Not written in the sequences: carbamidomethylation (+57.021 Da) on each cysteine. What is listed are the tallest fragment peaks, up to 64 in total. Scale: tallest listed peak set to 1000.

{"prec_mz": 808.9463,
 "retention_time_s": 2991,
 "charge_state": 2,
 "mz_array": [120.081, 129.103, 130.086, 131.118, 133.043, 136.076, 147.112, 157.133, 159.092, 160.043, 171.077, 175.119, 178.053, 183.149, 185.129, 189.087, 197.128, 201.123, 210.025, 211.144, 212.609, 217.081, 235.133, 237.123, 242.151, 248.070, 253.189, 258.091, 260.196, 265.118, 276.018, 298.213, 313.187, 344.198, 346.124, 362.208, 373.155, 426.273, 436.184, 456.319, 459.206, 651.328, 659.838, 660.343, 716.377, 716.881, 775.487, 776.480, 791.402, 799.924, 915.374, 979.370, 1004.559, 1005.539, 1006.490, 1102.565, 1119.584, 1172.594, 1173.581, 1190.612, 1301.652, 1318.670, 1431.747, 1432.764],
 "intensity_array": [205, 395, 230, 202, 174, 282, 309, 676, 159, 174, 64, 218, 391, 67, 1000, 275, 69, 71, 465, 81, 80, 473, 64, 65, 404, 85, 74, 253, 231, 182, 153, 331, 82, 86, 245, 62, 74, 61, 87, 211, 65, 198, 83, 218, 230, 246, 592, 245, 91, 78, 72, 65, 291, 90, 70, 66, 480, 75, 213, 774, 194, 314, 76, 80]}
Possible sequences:
  ALLQADNDYRPVLK via the M+1 peak (prob. 0.90)
Modifications: none; Monoisotopic mass: 1614.8730 Da; Share of listed intensity explained: 61%; Cleavages seen: 9 of 13; Measured neutral mass: 1615.878 Da (M+1 peak)
Assigned peaks:
b2+: 185.129
y10+: 1190.612
a2+: 157.133
y6+: 775.487
y9+: 1119.584
LQ internal: 242.151
y1-H2O+: 129.103
b3+: 298.213
y11+: 1318.670
y1+: 147.112
y8+: 1004.559
Y immonium: 136.076
y12++ isotope: 716.881
y2+: 260.196
y1-NH3+: 130.086
y12++: 716.377
y11++ isotope: 660.343
y10-NH3+: 1173.581
y4+: 456.319
y11-NH3++: 651.328
y11-NH3+: 1301.652
y11++: 659.838
LQA internal: 313.187
precursor-NH3++: 799.924
y12+: 1431.747
y10-H2O+: 1172.594
PV internal: 197.128
y9-NH3+: 1102.565
b4+: 426.273

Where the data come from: Protease used: trypsin. Analysis was carried out on Q Exactive HF.